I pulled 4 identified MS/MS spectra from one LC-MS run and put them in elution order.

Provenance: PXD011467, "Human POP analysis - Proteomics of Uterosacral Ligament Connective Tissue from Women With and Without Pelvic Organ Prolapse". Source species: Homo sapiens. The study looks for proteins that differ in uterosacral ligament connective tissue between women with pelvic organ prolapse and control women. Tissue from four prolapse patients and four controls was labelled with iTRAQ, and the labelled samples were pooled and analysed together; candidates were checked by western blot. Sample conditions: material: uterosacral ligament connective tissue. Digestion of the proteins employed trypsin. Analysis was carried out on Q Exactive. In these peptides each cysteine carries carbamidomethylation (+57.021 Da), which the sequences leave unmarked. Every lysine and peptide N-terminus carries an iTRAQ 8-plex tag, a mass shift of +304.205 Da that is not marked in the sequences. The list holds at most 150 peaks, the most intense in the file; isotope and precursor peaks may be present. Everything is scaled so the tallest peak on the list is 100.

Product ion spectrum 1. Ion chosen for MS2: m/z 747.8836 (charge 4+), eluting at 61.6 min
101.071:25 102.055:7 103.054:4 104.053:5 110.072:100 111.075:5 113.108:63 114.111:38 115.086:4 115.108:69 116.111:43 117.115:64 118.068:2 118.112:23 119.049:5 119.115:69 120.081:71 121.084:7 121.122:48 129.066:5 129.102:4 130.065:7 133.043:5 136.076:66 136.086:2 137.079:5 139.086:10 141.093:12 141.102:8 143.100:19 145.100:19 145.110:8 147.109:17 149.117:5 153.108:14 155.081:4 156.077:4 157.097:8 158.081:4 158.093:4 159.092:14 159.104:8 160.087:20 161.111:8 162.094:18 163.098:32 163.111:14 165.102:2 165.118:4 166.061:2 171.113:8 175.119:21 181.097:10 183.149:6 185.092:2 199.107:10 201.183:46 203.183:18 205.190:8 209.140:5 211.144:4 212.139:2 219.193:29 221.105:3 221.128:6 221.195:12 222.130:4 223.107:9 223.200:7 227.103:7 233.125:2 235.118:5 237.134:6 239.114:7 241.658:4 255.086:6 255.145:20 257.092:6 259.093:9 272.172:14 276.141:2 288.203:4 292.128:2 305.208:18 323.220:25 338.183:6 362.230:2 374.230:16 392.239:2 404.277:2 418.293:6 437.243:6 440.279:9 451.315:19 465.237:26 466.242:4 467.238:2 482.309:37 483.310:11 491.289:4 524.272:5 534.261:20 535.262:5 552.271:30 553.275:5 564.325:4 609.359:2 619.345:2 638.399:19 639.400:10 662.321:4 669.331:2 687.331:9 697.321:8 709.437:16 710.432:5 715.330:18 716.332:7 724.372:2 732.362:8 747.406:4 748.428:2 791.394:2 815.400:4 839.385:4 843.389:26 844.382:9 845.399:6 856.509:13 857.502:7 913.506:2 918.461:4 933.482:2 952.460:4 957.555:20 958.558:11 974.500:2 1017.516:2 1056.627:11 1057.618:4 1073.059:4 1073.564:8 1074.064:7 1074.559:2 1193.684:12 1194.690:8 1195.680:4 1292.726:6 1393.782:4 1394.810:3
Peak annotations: 175.119: y1 +R | 272.172: y2 +P | 482.309: y4 +PI | 241.658: y4++ | 638.399: y6 +GV | 709.437: y7 +A | 856.509: y8 +F | 957.555: y9 +T | 1056.627: y10 +V | 1193.684: y11 +H | 1292.726: y12 +V | 1393.782: y13 +T | 1073.059: y20++ | 465.237: b1 +C | 552.271: b2 +S | 715.330: b3 +Y | 843.389: b4 +Q | 158.093: y1-NH3 | 255.145: y2-NH3 | 534.261: b2-H2O | 697.321: b3-H2O | 839.385: b12-H2O++ | 437.243: a1 | 524.272: a2 | 687.331: a3 | 815.400: a4 | 129.066: internal AG | 129.102: internal GV-CO | 157.097: internal GV | 171.113: internal PT-CO | 181.097: internal PT-H2O | 183.149: internal PI-CO | 199.107: internal PT | 209.140: internal VH-CO | 211.144: internal PI | 221.105: internal HT-H2O | 237.134: internal VH | 239.114: internal HT | 292.128: internal YQ | 338.183: internal VHT | 101.071: immonium Q | 102.055: immonium E | 104.053: immonium M | 110.072: immonium H | 133.043: immonium C(cam) | 136.076: immonium Y | 113.108: tag reporter | 114.111: tag reporter | 115.108: tag reporter | 116.111: tag reporter | 117.115: tag reporter | 118.112: tag reporter | 119.115: tag reporter | 121.122: tag reporter | 111.075: immonium H isotope | 137.079: immonium Y isotope | 466.242: b1 isotope | 483.310: y4 isotope | 535.262: b2-H2O isotope | 553.275: b2 isotope | 639.400: y6 isotope | 716.332: b3 isotope | 958.558: y9 isotope | 1073.564: y20++ isotope | 1074.064: y20++ 2nd isotope | 1074.559: y20++ 3rd isotope | 1194.690: y11 isotope
Likeliest peptide: CSYQPTMEGVHTVHVTFAGVPIPR via the M+1 peak
Estimated confidence: 0.98
Chemical formula: C126[13C]7H207N36[15N]O37S2; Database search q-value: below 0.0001; Residues whose order the peaks leave open: P5-H11, G19-V20, P21-I22

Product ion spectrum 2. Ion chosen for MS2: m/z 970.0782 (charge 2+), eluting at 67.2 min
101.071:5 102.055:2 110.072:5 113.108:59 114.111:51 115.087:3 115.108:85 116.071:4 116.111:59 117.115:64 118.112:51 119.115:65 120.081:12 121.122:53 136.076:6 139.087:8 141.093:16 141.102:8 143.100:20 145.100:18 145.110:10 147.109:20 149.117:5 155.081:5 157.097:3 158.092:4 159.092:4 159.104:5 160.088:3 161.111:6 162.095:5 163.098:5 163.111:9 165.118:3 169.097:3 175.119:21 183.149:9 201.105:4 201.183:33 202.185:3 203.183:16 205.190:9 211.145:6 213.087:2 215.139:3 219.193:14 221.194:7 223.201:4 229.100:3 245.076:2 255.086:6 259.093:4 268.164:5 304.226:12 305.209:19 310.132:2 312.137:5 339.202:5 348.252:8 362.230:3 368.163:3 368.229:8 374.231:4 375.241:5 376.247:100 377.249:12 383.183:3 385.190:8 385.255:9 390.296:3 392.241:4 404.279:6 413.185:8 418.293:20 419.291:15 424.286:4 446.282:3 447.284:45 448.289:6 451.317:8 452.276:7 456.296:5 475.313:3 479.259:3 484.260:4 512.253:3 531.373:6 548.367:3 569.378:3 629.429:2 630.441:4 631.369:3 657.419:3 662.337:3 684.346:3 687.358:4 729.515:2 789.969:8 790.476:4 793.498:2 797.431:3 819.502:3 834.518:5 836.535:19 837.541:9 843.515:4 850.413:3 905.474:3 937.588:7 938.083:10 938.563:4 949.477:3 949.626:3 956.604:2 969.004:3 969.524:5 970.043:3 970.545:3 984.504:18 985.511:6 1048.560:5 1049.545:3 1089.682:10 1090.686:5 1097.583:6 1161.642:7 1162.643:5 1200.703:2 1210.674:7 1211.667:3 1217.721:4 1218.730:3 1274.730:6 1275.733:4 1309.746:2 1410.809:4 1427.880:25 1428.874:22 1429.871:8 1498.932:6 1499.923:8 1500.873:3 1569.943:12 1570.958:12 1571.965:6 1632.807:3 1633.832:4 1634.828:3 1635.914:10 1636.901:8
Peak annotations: 175.119: y1 +R | 385.255: y3 +PL | 456.296: y4 +A | 569.378: y5 +L | 836.535: y8 +PGL | 949.626: y9 +L | 475.313: y9++ | 376.247: b1 +A | 447.284: b2 +A | 657.419: b4 +PL | 158.092: y1-NH3 | 368.229: y3-NH3 | 819.502: y8-NH3 | 1089.682: y11-CH4SO | 1427.880: y14-CH4SO | 348.252: a1 | 629.429: a4 | 268.164: internal LPG | 339.202: internal PLQ | 101.071: immonium Q | 113.108: tag reporter | 114.111: tag reporter | 115.108: tag reporter | 116.111: tag reporter | 117.115: tag reporter | 118.112: tag reporter | 119.115: tag reporter | 121.122: tag reporter | 377.249: b1 isotope | 448.289: b2 isotope | 837.541: y8 isotope | 1090.686: y11-CH4SO isotope | 1428.874: y14-CH4SO isotope | 1429.871: y14-CH4SO 2nd isotope
Likeliest peptide: AAPLQGM[Oxidation]LPGLLAPLR via the M+1 peak
Estimated confidence: 0.95
Chemical formula: C81[13C]7H152N23[15N]O22S; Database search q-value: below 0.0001; Residues whose order the peaks leave open: P3-L4, Q5-M7, P9-L11, P14-L15

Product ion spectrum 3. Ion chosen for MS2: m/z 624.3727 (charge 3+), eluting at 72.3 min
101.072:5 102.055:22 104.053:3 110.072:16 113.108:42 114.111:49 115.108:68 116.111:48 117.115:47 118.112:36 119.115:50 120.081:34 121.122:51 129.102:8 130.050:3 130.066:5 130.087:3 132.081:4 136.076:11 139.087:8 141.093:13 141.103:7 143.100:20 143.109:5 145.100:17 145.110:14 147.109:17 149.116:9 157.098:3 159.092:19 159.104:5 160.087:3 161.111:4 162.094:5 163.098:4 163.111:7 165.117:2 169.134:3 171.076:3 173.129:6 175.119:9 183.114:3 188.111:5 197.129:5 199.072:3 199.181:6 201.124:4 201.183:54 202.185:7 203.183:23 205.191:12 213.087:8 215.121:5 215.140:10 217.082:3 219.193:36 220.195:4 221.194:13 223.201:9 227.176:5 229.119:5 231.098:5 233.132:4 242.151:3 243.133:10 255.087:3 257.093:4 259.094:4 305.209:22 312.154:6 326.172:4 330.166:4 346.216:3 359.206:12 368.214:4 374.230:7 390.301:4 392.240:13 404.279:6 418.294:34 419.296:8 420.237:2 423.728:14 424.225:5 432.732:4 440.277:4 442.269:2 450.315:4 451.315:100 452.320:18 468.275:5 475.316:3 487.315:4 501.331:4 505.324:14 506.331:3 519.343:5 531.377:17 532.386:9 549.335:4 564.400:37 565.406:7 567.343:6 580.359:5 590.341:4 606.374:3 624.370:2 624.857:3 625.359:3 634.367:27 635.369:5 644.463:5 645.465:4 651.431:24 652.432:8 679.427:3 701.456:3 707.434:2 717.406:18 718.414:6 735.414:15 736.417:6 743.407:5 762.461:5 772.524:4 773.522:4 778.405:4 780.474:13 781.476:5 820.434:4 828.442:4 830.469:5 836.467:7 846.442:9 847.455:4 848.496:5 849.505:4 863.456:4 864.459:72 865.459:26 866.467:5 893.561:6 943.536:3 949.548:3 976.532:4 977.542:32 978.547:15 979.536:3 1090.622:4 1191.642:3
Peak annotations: 451.315: y1 +K | 564.400: y2 +L | 651.431: y3 +S | 780.474: y4 +E | 893.561: y5 +L | 392.240: b1 +S | 505.324: b2 +L | 634.367: b3 +E | 735.414: b4 +T | 864.459: b5 +E | 977.542: b6 +I | 1090.622: b7 +L | 762.461: y4-H2O | 487.315: b2-H2O | 717.406: b4-H2O | 846.442: b5-H2O | 606.374: a3 | 836.467: a5 | 949.548: a6 | 312.154: internal LES-H2O | 330.166: internal LES | 102.055: immonium E | 305.209: tag ion | 113.108: tag reporter | 114.111: tag reporter | 115.108: tag reporter | 116.111: tag reporter | 117.115: tag reporter | 118.112: tag reporter | 119.115: tag reporter | 121.122: tag reporter | 452.320: y1 isotope | 506.331: b2 isotope | 565.406: y2 isotope | 635.369: b3 isotope | 652.432: y3 isotope | 718.414: b4-H2O isotope | 736.417: b4 isotope | 781.476: y4 isotope | 865.459: b5 isotope | 866.467: b5 2nd isotope | 978.547: b6 isotope
Likeliest peptide: SLETEILESLK via the M+1 peak
Estimated confidence: 0.99
Chemical formula: C69[13C]14H144N18[15N]2O27; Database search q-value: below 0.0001; Residues whose order the peaks leave open: none

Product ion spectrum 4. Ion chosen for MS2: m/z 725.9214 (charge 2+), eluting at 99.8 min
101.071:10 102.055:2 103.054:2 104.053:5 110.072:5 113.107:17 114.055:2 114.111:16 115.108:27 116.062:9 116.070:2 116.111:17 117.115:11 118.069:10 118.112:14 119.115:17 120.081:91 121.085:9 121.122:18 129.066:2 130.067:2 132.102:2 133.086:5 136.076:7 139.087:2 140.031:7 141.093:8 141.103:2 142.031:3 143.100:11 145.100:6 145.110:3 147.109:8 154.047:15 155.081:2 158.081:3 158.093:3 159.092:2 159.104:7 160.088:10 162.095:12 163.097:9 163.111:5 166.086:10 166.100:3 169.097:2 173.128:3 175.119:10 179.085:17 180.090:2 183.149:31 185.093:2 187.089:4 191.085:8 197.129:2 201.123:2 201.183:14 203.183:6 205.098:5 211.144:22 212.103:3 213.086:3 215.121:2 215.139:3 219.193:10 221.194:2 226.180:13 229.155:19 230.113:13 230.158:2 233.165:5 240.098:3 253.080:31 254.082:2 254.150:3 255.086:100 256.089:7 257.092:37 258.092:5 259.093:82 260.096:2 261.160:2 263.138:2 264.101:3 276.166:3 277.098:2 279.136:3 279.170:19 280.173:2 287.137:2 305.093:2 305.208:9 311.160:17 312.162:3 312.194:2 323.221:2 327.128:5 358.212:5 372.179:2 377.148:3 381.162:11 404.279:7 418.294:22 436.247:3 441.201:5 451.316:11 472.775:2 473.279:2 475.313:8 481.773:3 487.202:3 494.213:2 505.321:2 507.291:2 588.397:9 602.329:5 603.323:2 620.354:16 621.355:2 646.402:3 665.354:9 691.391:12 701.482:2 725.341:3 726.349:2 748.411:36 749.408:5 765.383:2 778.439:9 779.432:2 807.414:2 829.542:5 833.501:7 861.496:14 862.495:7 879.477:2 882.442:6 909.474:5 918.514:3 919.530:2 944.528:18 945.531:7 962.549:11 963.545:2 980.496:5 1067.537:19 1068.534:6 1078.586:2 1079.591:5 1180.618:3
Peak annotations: 132.102: y1 +L | 279.170: y2 +F | 418.294: b1 +L | 620.354: b3 +SD | 691.391: b4 +A | 748.411: b5 +G | 861.496: b6 +I | 962.549: b7 +T | 261.160: y2-H2O | 944.528: b7-H2O | 833.501: a6 | 113.107: tag reporter | 114.111: tag reporter | 115.108: tag reporter | 116.111: tag reporter | 117.115: tag reporter | 118.112: tag reporter | 119.115: tag reporter | 121.122: tag reporter | 280.173: y2 isotope | 621.355: b3 isotope | 749.408: b5 isotope | 862.495: b6 isotope | 945.531: b7-H2O isotope | 963.545: b7 isotope
Likeliest peptide: LSDAGITPLFL
Estimated confidence: 0.99
Chemical formula: C61[13C]7H111N14[15N]O19; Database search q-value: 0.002; Cleavage: one end was not made by the enzyme; Residues whose order the peaks leave open: S2-D3, P8-L9